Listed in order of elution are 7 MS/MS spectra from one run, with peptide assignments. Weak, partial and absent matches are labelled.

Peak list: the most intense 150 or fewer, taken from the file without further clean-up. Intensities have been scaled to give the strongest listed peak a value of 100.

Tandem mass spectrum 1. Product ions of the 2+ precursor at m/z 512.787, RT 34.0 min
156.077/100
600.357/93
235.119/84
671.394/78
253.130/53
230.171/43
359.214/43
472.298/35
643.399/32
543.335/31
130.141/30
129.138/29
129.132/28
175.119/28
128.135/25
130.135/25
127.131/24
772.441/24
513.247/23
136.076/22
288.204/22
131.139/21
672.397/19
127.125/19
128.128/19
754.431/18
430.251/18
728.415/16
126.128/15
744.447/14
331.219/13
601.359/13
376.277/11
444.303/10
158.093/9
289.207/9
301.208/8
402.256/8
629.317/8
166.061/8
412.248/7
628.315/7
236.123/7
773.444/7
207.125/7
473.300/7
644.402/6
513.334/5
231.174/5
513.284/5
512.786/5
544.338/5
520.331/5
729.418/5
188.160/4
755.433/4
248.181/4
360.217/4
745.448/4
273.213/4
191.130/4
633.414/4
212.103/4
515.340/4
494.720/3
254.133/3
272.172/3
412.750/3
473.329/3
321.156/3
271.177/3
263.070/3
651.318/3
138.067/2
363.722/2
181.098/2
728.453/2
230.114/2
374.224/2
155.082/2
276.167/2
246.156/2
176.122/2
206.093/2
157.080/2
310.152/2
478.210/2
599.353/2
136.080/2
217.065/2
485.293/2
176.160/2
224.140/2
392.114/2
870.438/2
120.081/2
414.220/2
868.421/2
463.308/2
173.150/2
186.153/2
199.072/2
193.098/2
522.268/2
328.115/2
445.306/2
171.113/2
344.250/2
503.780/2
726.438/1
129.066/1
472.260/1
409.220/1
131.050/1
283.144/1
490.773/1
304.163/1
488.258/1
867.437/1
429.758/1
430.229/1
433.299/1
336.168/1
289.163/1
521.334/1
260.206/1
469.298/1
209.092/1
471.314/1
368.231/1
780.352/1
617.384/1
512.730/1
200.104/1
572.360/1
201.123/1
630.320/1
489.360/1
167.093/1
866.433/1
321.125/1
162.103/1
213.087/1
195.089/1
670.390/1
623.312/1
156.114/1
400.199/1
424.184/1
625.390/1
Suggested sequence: [+229.1629]-EIAGATPH
Assignment confidence: confident, 99%
Matched intensity: 73%; Bond coverage: 7 of 7; Peptide ends: one end was not made by the enzyme; Residues whose order the peaks leave open: none
Marked peaks: 126.128 reporter ion, 127.125 reporter ion, 127.131 reporter ion, 128.128 reporter ion, 128.135 reporter ion, 129.066 internal AG, 129.132 reporter ion, 129.138 reporter ion, 130.135 reporter ion, 130.141 reporter ion, 131.139 reporter ion, 138.067 y1-H2O, 156.077 y1, 157.080 y1+i, 200.104 internal AGA, 212.103 internal GAT-H2O, 230.114 internal GAT, 230.171 cleaved tag, 231.174 cleaved tag+i, 235.119 y2-H2O, 236.123 y2-H2O+i, 253.130 y2, 254.133 y2+i, 331.219 a1, 336.168 y3-H2O, 359.214 b1, 360.217 b1+i, 444.303 a2, 445.306 a2+i, 472.298 b2, 473.300 b2+i, 503.780 p-H2O(2+), 512.786 p(2+), 513.284 p(2+)+i, 515.340 a3, 543.335 b3, 544.338 b3+i, 572.360 a4, 600.357 b4, 601.359 b4+i, 643.399 a5, 644.402 a5+i, 671.394 b5, 672.397 b5+i, 744.447 a6, 745.448 a6+i, 754.431 b6-H2O, 755.433 b6-H2O+i, 772.441 b6, 773.444 b6+i

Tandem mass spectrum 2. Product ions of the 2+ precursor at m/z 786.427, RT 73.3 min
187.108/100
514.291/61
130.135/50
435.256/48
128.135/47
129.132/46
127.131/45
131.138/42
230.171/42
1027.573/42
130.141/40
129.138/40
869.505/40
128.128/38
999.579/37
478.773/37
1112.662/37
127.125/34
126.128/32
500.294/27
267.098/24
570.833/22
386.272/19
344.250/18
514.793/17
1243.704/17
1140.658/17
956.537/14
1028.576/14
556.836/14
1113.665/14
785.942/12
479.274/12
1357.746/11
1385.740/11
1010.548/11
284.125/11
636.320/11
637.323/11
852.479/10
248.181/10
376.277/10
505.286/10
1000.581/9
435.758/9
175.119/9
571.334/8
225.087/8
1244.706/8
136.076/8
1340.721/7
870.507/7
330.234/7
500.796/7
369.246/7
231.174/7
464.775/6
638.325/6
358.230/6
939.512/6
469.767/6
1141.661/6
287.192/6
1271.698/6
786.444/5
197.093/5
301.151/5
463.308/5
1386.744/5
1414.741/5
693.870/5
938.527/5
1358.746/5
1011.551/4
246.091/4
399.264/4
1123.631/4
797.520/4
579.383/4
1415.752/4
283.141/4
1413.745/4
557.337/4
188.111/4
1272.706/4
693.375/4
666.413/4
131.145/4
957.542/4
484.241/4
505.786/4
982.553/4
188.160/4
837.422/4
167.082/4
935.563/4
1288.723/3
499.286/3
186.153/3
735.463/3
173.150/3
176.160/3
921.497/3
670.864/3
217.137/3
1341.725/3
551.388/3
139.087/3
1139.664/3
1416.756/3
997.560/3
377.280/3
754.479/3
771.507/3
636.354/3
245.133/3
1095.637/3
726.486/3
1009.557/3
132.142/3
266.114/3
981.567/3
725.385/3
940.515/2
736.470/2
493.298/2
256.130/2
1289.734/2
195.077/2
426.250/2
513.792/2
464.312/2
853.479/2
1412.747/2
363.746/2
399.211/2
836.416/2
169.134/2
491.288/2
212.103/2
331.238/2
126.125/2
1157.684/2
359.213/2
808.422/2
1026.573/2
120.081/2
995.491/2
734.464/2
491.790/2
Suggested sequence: [+229.1629]-RPISADSAIMNPA
Assignment confidence: confident, 99%
Matched intensity: 76%; Bond coverage: 8 of 12; Peptide ends: one end was not made by the enzyme; Residues whose order the peaks leave open: P2-A5, P12-A13
Marked peaks: 126.125 reporter ion, 126.128 reporter ion, 127.125 reporter ion, 127.131 reporter ion, 128.128 reporter ion, 128.135 reporter ion, 129.132 reporter ion, 129.138 reporter ion, 130.135 reporter ion, 130.141 reporter ion, 131.138 reporter ion, 131.145 reporter ion, 132.142 reporter ion+i, 187.108 y2, 188.111 y2+i, 212.103 internal NP, 217.137 internal IM-CO, 230.171 cleaved tag, 231.174 cleaved tag+i, 245.133 internal IM, 246.091 internal MN, 283.141 y3-H2O, 284.125 y3-NH3, 301.151 y3, 386.272 b1, 426.250 b6-H2O(2+), 435.256 b6(2+), 435.758 b6(2+)+i, 469.767 b7-H2O(2+), 478.773 b7(2+), 479.274 b7(2+)+i, 484.241 internal PISAD, 505.286 b8-H2O(2+), 505.786 b8-H2O(2+)+i, 514.291 b8(2+), 514.793 b8(2+)+i, 570.833 b9(2+), 571.334 b9(2+)+i, 579.383 b3-NH3, 636.354 b10(2+), 666.413 b4-NH3, 693.375 b11(2+), 726.486 a5, 754.479 b5, 852.479 b6-NH3, 853.479 b6-NH3+i, 869.505 b6, 870.507 b6+i, 938.527 b7-H2O, 939.512 b7-NH3, 940.515 b7-NH3+i, 956.537 b7, 957.542 b7+i, 999.579 a8, 1000.581 a8+i, 1009.557 b8-H2O, 1010.548 b8-NH3, 1011.551 b8-NH3+i, 1027.573 b8, 1028.576 b8+i, 1112.662 a9, 1113.665 a9+i, 1123.631 b9-NH3, 1140.658 b9, 1141.661 b9+i, 1243.704 a10, 1244.706 a10+i, 1271.698 b10, 1272.706 b10+i, 1357.746 a11, 1358.746 a11+i, 1385.740 b11, 1386.744 b11+i

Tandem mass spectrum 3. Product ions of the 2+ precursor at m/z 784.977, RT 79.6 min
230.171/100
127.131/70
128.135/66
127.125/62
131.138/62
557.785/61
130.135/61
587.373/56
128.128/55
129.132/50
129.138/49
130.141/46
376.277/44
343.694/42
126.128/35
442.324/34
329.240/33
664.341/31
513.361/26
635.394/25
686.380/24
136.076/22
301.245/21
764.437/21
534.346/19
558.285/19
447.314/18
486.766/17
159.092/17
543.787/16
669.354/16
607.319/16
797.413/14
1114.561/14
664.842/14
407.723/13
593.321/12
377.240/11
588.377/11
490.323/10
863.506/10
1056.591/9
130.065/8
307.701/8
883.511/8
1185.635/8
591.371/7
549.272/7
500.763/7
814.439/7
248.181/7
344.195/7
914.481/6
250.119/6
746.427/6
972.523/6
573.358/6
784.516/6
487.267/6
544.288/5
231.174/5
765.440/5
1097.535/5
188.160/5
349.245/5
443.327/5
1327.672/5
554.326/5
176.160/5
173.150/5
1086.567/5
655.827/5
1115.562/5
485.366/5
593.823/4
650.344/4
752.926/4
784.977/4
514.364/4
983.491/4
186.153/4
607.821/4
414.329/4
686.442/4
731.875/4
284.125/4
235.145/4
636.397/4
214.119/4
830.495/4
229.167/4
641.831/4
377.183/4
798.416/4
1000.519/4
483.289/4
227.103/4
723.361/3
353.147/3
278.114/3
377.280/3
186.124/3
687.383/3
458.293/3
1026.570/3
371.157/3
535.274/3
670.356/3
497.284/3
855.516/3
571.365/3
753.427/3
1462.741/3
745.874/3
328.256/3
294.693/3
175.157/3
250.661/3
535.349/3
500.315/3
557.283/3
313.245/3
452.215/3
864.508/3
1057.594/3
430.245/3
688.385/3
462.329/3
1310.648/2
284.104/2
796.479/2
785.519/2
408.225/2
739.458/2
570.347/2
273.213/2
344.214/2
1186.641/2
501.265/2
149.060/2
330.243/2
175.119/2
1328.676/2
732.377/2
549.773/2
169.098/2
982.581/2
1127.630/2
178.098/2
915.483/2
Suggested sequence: [+229.1629]-VLAPEGSVPNK[+229.1629]
Assignment confidence: confident, 99%
Matched intensity: 55%; Bond coverage: 9 of 10; Peptide ends: one end was not made by the enzyme; Residues whose order the peaks leave open: P4-E5
Marked peaks: 126.128 reporter ion, 127.125 reporter ion, 127.131 reporter ion, 128.128 reporter ion, 128.135 reporter ion, 129.132 reporter ion, 129.138 reporter ion, 130.135 reporter ion, 130.141 reporter ion, 131.138 reporter ion, 230.171 cleaved tag, 231.174 cleaved tag+i, 284.125 internal PEG, 301.245 a1, 329.240 b1, 330.243 b1+i, 371.157 internal PEGS, 376.277 y1, 377.280 y1+i, 414.329 a2, 442.324 b2, 443.327 b2+i, 485.366 a3, 490.323 y2, 513.361 b3, 514.364 b3+i, 570.347 y3-NH3, 587.373 y3, 588.377 y3+i, 686.442 y4, 739.458 b5, 784.977 p(2+), 796.479 b6, 830.495 y6, 855.516 a7, 883.511 b7, 982.581 b8, 1056.591 y8, 1057.594 y8+i, 1127.630 y9

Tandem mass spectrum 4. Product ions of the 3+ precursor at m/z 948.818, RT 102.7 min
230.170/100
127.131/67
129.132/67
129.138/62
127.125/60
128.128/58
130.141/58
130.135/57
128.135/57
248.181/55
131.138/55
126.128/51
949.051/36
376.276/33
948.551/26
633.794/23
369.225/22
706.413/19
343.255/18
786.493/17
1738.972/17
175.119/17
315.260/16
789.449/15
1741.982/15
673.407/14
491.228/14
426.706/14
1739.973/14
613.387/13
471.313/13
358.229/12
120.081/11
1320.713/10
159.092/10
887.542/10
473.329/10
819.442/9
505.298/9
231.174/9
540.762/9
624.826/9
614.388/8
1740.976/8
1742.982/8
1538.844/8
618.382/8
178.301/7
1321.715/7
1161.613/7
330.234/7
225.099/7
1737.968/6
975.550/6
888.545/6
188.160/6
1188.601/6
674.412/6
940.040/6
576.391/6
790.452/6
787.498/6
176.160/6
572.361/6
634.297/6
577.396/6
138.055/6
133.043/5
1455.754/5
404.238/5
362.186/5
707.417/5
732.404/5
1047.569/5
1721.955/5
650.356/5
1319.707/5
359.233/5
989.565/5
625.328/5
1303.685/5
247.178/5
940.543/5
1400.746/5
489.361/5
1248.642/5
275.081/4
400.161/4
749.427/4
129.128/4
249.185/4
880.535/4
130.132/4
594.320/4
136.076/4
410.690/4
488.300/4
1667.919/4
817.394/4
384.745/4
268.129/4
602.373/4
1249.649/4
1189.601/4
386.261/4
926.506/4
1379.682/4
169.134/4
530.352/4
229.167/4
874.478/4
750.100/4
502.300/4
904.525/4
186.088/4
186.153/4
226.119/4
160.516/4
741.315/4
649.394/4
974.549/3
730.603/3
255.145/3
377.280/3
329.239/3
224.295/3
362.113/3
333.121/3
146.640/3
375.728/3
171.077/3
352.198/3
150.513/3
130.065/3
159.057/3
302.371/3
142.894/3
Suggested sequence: [+229.1629]-LQTTLTC[+57.0215]NSMVLFDHM[+15.9949]GC[+57.0215]LK[+229.1629] picked at isotope +1
Assignment confidence: likely, 70%
Other possibilities: [+229.1629]-LQTTLTC[+57.0215]NSM[+15.9949]VLFDHMGC[+57.0215]LK[+229.1629] picked at isotope +1 [unlikely, 20%]
Same sequence; the site is what is uncertain.
Marked peaks (best match): 120.081 imm(F), 126.128 reporter ion, 127.125 reporter ion, 127.131 reporter ion, 128.128 reporter ion, 128.135 reporter ion, 129.128 reporter ion, 129.132 reporter ion, 129.138 reporter ion, 130.132 reporter ion, 130.135 reporter ion, 130.141 reporter ion, 131.138 reporter ion, 133.043 imm(C(cam)), 230.170 cleaved tag, 231.174 cleaved tag+i, 315.260 a1, 333.121 internal NSM, 343.255 b1, 362.113 internal C[+57.0215]NS, 376.276 y1, 377.280 y1+i, 400.161 internal FDH, 471.313 b2, 489.361 y2, 572.361 b3, 649.394 y3, 673.407 b4, 674.412 b4+i, 706.413 y4, 707.417 y4+i, 786.493 b5, 787.498 b5+i, 789.449 y5-CH4SO, 790.452 y5-CH4SO+i, 887.542 b6, 888.545 b6+i, 926.506 y6-CH4SO, 1047.569 b7, 1161.613 b8, 1188.601 y8-CH4SO, 1189.601 y8-CH4SO+i, 1248.642 b9, 1249.649 b9+i, 1379.682 b10

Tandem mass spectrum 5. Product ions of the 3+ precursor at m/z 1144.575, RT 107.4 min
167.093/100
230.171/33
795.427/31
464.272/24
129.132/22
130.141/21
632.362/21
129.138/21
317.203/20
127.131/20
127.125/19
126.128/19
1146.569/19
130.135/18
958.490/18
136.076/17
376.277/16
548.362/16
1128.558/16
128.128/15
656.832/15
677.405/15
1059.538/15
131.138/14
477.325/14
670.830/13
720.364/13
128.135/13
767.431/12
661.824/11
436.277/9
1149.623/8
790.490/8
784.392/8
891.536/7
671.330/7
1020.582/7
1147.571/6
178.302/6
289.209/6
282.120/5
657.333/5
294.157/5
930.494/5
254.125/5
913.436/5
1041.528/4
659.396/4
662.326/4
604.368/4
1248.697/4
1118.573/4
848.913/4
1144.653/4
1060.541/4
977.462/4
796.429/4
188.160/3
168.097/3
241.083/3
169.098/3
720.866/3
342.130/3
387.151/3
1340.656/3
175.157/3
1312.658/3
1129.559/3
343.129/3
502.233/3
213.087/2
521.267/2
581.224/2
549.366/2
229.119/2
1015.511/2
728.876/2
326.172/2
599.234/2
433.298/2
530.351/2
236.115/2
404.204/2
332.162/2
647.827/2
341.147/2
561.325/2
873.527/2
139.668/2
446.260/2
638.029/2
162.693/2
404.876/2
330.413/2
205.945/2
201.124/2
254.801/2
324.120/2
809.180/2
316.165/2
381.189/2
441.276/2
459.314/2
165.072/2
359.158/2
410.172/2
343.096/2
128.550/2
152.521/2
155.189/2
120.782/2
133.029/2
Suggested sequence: [+229.1629]-SFPAYYTSH[+57.0215]VQEEQTEVEETIEATK[+229.1629]
Assignment confidence: probable, 90%
Matched intensity: 76%; Bond coverage: 23 of 24; Residues whose order the peaks leave open: T15-E16
Marked peaks: 126.128 reporter ion, 127.125 reporter ion, 127.131 reporter ion, 128.128 reporter ion, 128.135 reporter ion, 129.132 reporter ion, 129.138 reporter ion, 130.135 reporter ion, 130.141 reporter ion, 131.138 reporter ion, 136.076 imm(Y), 169.098 internal PA, 201.124 internal EV-CO, 229.119 internal EV, 230.171 cleaved tag, 254.125 internal SH[+57.0215]-CO, 282.120 internal SH[+57.0215], 289.209 a1, 294.157 internal H[+57.0215]V, 316.165 internal FPA, 317.203 b1, 332.162 internal PAY, 341.147 internal EQT-H2O, 359.158 internal EQT, 376.277 y1, 381.189 internal SH[+57.0215]V, 387.151 internal QEE, 436.277 a2, 446.260 b2-H2O, 459.314 y2-H2O, 464.272 b2, 477.325 y2, 530.351 y3-H2O, 548.362 y3, 549.366 y3+i, 561.325 b3, 604.368 a4, 632.362 b4, 659.396 y4-H2O, 661.824 b9-H2O(2+), 662.326 b9-H2O(2+)+i, 670.830 b9(2+), 671.330 b9(2+)+i, 677.405 y4, 720.364 b10(2+), 720.866 b10(2+)+i, 767.431 a5, 784.392 b11(2+), 790.490 y5, 795.427 b5, 796.429 b5+i, 848.913 b12(2+), 873.527 y6-H2O, 891.536 y6, 913.436 b13(2+), 930.494 a6, 958.490 b6, 977.462 b14(2+), 1020.582 y7, 1041.528 b7-H2O, 1059.538 b7, 1060.541 b7+i, 1118.573 a8, 1128.558 b8-H2O, 1129.559 b8-H2O+i, 1146.569 b8, 1147.571 b8+i, 1149.623 y8, 1248.697 y9, 1312.658 a9, 1340.656 b9

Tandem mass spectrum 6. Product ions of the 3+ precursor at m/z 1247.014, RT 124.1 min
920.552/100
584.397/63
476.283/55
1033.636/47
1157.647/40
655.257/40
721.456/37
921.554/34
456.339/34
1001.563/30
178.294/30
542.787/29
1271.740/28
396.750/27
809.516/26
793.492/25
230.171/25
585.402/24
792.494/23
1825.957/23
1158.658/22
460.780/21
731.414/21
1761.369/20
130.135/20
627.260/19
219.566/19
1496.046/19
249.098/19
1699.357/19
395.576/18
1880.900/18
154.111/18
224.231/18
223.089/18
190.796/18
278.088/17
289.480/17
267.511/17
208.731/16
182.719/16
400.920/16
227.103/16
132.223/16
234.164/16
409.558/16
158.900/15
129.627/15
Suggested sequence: [+229.1629]-LIQHAQIPPEDSEIITNMAHLGVPIVTDSTLR picked at isotope +1
Assignment confidence: probable, 90%
Matched intensity: 55%; Bond coverage: 9 of 31; Residues whose order the peaks leave open: L1-I2, P8-L21, G22-V23, P24-D28, S29-R32
Marked peaks: 130.135 reporter ion, 227.103 internal PE, 230.171 cleaved tag, 396.750 b5(2+), 456.339 b2, 460.780 b6(2+), 476.283 y4, 584.397 b3, 585.402 b3+i, 655.257 internal PPEDSE, 721.456 b4, 792.494 b5, 793.492 b5+i, 920.552 b6, 921.554 b6+i, 1001.563 y9, 1033.636 b7, 1157.647 y11, 1158.658 y11+i

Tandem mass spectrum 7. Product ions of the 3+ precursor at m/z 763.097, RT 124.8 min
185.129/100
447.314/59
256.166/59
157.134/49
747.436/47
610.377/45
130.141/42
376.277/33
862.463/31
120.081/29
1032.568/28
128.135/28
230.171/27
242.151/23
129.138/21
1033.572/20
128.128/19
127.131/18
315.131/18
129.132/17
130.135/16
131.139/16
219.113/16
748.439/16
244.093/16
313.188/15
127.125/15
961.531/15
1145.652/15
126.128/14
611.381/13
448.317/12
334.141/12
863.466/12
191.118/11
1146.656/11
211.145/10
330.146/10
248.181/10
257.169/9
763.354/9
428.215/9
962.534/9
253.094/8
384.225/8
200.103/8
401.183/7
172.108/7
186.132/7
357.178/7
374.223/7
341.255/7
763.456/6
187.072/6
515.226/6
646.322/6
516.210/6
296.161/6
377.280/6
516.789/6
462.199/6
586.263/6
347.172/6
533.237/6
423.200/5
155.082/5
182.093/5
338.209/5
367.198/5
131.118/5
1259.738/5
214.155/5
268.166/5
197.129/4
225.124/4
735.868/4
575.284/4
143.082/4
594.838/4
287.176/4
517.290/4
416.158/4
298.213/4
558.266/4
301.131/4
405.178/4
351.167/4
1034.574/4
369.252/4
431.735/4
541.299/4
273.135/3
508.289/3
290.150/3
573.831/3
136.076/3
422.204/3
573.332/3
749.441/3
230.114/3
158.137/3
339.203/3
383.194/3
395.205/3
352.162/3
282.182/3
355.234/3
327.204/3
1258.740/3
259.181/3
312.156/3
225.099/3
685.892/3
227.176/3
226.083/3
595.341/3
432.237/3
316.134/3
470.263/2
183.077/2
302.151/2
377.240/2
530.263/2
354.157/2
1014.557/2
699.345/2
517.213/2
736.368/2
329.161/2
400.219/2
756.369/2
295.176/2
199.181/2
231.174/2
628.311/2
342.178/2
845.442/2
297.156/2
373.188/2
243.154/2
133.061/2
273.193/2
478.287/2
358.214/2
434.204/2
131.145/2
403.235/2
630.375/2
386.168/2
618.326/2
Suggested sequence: IAALQAFADQLIAVDHYAK[+229.1629]
Assignment confidence: confident, 99%
Matched intensity: 82%; Bond coverage: 12 of 18; Residues whose order the peaks leave open: I1-A2, Q5-Q10
Marked peaks: 120.081 imm(F), 126.128 reporter ion, 127.125 reporter ion, 127.131 reporter ion, 128.128 reporter ion, 128.135 reporter ion, 129.132 reporter ion, 129.138 reporter ion, 130.135 reporter ion, 130.141 reporter ion, 131.139 reporter ion, 131.145 reporter ion, 136.076 imm(Y), 143.082 internal AA, 157.134 a2, 158.137 a2+i, 172.108 internal QA-CO, 185.129 b2, 186.132 b2+i, 187.072 internal AD, 191.118 internal AF-CO, 199.181 internal LI-CO, 200.103 internal QA, 214.155 internal LQ-CO, 219.113 internal AF, 225.099 internal DH-CO, 227.176 internal LI, 230.171 cleaved tag, 231.174 cleaved tag+i, 242.151 internal LQ, 243.154 internal LQ+i, 244.093 internal DQ, 253.094 internal DH, 256.166 b3, 257.169 b3+i, 273.135 internal HY-CO, 290.150 internal AFA, 298.213 internal LIA, 301.131 internal HY, 313.188 internal ALQ, 315.131 internal ADQ, 316.134 internal ADQ+i, 334.141 internal FAD, 341.255 a4, 347.172 internal QAF, 352.162 internal VDH, 355.234 internal QLI, 357.178 internal DQL, 369.252 b4, 374.223 y4(2+), 376.277 y1, 377.280 y1+i, 384.225 internal AALQ, 405.178 internal AFAD, 416.158 internal DHY, 423.200 internal AVDH, 428.215 internal ADQL, 431.735 y5(2+), 432.237 y5(2+)+i, 447.314 y2, 448.317 y2+i, 462.199 internal FADQ, 470.263 internal DQLI, 515.226 internal VDHY, 516.789 y7(2+), 517.290 y7(2+)+i, 573.332 y8(2+), 573.831 y8(2+)+i, 610.377 y3, 611.381 y3+i, 747.436 y4, 748.439 y4+i, 749.441 y4+2i, 845.442 y5-NH3, 862.463 y5, 863.466 y5+i, 961.531 y6, 962.534 y6+i, 1014.557 y7-H2O, 1032.568 y7, 1033.572 y7+i, 1034.574 y7+2i, 1145.652 y8, 1146.656 y8+i, 1258.740 y9

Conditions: The sample was taken from Mus musculus. Sample details: material: spinal cord, Triton X-100 insoluble fraction; extract: 0.5% Triton X-100 insoluble fraction. Proteins were subjected to digestion with trypsin. The data come from Orbitrap Fusion Lumos.